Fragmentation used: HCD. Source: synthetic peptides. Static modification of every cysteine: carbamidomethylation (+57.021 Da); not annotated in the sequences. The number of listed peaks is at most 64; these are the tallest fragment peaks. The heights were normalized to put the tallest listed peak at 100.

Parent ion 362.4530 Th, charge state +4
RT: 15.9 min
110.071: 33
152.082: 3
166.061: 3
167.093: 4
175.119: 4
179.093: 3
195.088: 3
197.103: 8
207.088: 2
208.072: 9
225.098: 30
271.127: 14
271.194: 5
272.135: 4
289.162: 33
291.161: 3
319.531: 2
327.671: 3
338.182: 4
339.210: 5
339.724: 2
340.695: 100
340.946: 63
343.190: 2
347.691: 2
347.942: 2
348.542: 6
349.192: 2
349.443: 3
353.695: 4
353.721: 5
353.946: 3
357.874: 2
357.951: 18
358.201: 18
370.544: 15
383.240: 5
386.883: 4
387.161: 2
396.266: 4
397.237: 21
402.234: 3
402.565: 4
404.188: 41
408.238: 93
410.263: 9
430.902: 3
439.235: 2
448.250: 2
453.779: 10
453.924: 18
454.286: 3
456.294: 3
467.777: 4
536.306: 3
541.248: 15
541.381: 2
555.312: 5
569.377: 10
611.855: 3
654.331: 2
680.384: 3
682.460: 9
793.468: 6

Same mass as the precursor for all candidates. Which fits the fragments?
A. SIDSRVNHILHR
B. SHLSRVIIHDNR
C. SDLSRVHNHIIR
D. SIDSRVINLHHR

The answer is B. The number of matched b and y ions is 3 for A, 22 for B, 3 for C and 3 for D.

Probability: 99%
Explained peaks: 175.119 = y1, 289.162 = y2, 404.188 = y3, 541.248 = y4, 271.127 = y4(2+), 654.331 = y5, 327.671 = y5(2+), 555.312 = y9(2+), 370.544 = y9(3+), 611.855 = y10(2+), 408.238 = y10(3+), 453.924 = y11(3+), 225.098 = b2, 338.182 = b3, 291.161 = b5(2+), 680.384 = b6, 340.695 = b6(2+), 793.468 = b7, 397.237 = b7(2+), 453.779 = b8(2+), 348.542 = b9(3+), 386.883 = b10(3+), 272.135 = y2-NH3, 387.161 = y3-NH3, 207.088 = b2-H2O, 197.103 = a2, 357.951 = precursor-H2O(4+), 456.294 = int LSRV, 110.071 = imm H, 358.201 = precursor-H2O(4+) isotope